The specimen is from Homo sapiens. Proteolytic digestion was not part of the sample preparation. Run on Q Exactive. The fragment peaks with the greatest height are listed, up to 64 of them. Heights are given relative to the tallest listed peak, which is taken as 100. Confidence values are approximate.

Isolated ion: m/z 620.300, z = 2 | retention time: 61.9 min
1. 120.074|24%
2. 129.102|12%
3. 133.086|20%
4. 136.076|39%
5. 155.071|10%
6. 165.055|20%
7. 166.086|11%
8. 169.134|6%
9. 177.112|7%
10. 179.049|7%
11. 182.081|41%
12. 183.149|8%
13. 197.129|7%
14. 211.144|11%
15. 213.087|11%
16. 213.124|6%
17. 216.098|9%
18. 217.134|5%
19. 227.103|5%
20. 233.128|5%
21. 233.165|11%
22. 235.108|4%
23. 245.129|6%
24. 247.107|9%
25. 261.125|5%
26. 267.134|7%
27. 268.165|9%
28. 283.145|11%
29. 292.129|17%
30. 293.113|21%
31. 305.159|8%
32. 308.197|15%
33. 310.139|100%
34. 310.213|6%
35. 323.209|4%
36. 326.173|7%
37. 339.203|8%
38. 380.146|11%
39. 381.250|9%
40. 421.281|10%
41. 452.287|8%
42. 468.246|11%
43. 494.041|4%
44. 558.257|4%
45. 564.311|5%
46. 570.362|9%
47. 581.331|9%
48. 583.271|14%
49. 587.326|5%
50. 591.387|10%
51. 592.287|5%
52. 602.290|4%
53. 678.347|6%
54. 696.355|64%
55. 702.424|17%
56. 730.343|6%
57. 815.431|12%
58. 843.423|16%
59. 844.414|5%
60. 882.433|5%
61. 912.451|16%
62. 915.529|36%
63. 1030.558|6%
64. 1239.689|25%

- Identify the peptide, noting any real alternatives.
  {"LPVAAEDFSQY": "secure, 99%"}

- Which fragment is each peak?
  136.076 [immonium Y], 169.134 [internal-PV-CO], 182.081 [y1], 183.149 [a2], 197.129 [internal-PV], 211.144 [b2], 216.098 [internal-SQ], 235.108 [internal-FS], 268.165 [internal-PVA], 292.129 [y2-H2O], 293.113 [y2-NH3], 310.139 [y2], 310.213 [b3], 339.203 [internal-PVAA], 380.146 [y3-NH3], 381.250 [b4], 452.287 [b5], 468.246 [internal-PVAAE], 581.331 [b6], 583.271 [internal-PVAAED], 678.347 [b7-H2O], 696.355 [b7], 815.431 [a8], 843.423 [b8], 912.451 [b9-H2O]
Likely interfering peptide: LPDPFTPNLKV (2+, m/z 620.85): 326.173 [b3], 570.362 [y5], 882.433 [b8], 915.529 [y8], 1030.558 [y9]